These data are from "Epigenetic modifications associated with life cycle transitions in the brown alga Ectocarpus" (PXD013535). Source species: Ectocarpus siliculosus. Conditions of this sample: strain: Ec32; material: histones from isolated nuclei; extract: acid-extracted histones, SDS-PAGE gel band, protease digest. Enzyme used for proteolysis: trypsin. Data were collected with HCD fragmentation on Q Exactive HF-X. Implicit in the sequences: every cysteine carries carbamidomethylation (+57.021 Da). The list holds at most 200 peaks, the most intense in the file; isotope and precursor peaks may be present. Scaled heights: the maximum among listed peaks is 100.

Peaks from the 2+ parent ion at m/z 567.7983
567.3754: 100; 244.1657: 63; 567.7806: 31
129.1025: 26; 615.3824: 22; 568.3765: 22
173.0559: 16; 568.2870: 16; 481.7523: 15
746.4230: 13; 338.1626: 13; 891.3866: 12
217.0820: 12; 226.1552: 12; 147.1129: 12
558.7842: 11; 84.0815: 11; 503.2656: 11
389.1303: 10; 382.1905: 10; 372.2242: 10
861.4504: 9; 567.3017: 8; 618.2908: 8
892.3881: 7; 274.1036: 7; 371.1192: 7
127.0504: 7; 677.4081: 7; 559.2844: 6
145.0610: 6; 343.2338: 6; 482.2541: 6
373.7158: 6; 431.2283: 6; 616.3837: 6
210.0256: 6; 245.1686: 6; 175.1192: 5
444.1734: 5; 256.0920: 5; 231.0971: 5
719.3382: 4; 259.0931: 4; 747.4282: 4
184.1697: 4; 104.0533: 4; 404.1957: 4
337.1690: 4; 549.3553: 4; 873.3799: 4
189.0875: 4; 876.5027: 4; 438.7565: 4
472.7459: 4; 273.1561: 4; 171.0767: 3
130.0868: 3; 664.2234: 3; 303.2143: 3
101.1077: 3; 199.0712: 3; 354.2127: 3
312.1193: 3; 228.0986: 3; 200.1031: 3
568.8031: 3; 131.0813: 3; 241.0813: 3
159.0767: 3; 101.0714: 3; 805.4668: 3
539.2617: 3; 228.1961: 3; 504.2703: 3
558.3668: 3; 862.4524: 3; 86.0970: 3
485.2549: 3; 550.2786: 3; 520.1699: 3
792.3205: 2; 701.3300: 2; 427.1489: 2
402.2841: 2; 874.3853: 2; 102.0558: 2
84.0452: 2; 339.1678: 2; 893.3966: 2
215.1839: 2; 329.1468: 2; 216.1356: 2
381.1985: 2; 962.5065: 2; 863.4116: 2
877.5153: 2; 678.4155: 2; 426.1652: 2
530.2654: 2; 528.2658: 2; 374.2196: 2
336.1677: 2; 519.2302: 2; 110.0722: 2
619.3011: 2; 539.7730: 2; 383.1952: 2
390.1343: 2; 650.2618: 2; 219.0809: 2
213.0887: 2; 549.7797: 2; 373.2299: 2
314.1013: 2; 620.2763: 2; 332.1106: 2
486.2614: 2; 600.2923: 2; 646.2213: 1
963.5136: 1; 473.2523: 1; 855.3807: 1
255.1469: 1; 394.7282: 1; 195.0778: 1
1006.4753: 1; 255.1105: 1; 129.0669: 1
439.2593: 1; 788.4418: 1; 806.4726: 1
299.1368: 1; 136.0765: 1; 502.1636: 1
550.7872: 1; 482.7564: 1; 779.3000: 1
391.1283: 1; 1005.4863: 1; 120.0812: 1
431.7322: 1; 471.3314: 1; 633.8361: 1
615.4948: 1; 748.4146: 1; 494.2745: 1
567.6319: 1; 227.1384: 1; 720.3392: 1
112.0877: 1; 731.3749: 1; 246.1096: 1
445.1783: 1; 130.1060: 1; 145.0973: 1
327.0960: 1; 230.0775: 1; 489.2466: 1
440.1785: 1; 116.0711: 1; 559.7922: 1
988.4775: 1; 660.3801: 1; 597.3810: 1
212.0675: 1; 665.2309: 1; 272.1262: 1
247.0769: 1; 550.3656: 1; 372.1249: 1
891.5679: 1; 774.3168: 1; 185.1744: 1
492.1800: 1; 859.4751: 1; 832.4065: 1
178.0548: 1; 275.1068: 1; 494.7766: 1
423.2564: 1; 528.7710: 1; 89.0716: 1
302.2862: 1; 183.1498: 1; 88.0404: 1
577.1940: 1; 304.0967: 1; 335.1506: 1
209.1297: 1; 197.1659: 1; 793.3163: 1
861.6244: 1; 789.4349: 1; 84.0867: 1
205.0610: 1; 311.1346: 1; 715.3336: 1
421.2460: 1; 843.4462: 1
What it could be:
  EEAQQFVRK 90%
Mods: none
Monoisotopic mass: 1133.5829 Da
Backbone bonds with an ion: 7 of 8
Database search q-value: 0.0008
Neutral mass: 1133.582 Da
Residues the ladder does not order: none
Labelled peaks: 84.0452 imm E-H2O | 84.0815 imm K-NH3 | 101.0714 imm Q | 101.1077 imm K | 102.0558 a1 | 112.0877 imm R-NH3 | 120.0812 imm F | 129.1025 y1-H2O | 130.0868 y1-NH3 | 130.1060 y1-H2O M+1 | 147.1129 y1 | 231.0971 a2 | 241.0813 b2-H2O | 259.0931 b2 | 303.2143 y2 | 312.1193 b3-H2O | 394.7282 y6-NH3^2 | 402.2841 y3 | 438.7565 y7^2 | 439.2593 y7^2 M+1 | 440.1785 b4-H2O | 494.2745 y8-H2O^2 | 494.7766 y8-H2O^2 M+1 | 549.3553 y4 | 660.3801 y5-NH3 | 677.4081 y5 | 678.4155 y5 M+1 | 788.4418 y6-NH3 | 805.4668 y6 | 806.4726 y6 M+1 | 859.4751 y7-NH3 | 876.5027 y7 | 988.4775 b8
Probably mixed in: GDTDMGSKVPK, charge 2, m/z 567.78; its peaks: 173.0559 b2 | 244.1657 y2 | 274.1036 b3 | 343.2338 y3 | 389.1303 b4 | 471.3314 y4 | 520.1699 b5 | 577.1940 b6 | 615.3824 y6 | 664.2234 b7 | 746.4230 y7 | 792.3205 b8 | 861.4504 y8 | 891.3866 b9